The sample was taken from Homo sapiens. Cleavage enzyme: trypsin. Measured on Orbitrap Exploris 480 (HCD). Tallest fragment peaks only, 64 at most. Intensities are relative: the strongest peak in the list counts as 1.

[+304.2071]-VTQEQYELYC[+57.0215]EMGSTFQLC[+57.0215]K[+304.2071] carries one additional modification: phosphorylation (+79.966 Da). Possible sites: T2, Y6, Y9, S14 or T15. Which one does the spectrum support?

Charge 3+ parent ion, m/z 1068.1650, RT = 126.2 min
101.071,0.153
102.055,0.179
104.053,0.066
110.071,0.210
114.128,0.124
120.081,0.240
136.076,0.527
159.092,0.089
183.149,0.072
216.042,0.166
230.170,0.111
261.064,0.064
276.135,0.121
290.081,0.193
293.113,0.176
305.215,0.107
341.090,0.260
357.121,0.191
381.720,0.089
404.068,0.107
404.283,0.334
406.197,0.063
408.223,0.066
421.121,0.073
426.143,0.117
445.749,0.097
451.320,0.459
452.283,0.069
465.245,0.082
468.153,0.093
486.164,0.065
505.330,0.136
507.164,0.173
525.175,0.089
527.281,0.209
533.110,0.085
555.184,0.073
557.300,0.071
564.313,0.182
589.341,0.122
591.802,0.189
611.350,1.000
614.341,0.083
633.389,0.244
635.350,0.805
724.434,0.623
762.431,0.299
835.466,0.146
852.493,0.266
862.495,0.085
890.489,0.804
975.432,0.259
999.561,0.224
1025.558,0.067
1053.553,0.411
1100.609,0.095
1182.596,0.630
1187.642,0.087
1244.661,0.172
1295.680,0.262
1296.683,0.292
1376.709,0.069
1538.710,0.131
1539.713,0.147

Localized to Y9: [+304.2071]-VTQEQYELY[+79.9663]C[+57.0215]EMGSTFQLC[+57.0215]K[+304.2071]. b6 at 1053.553, b7 at 1182.596 and b8 at 1295.680 can be matched with the modification on Y9, but not with it on Y6. Agreement with y7 at 1187.642, y8 at 1244.661 and b9 at 1538.710 is found for Y9 but not for S14. There is a fit between y6 at 1100.609, y8 at 1244.661 and b9 at 1538.710 and Y9, and none between y6 at 1100.609, y8 at 1244.661 and b9 at 1538.710 and T15.

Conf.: 0.99
Fragment assignments: 101.071 = Q immonium, 102.055 = E immonium, 104.053 = M immonium, 120.081 = F immonium, 136.076 = Y immonium, 216.042 = Y(ph) immonium, 276.135 = internal-FQ, 290.081 = internal-C[+57.0215]E, 293.113 = internal-YE, 305.215 = cleaved tag, 357.121 = internal-LY[+79.9663], 404.068 = internal-Y[+79.9663]C[+57.0215], 404.283 = b1, 406.197 = internal-YEL, 421.121 = internal-C[+57.0215]EM, 451.320 = y1, 468.153 = internal-ELY[+79.9663]-H2O, 486.164 = internal-ELY[+79.9663], 505.330 = b2, 533.110 = internal-Y[+79.9663]C[+57.0215]E, 611.350 = y2, 633.389 = b3, 724.434 = y3, 762.431 = b4, 835.466 = y4-NH3, 852.493 = y4, 862.495 = a5, 890.489 = b5, 999.561 = y5, 1025.558 = a6, 1053.553 = b6, 1100.609 = y6, 1182.596 = b7, 1187.642 = y7, 1244.661 = y8, 1295.680 = b8, 1296.683 = b8+i, 1538.710 = b9, 1539.713 = b9+i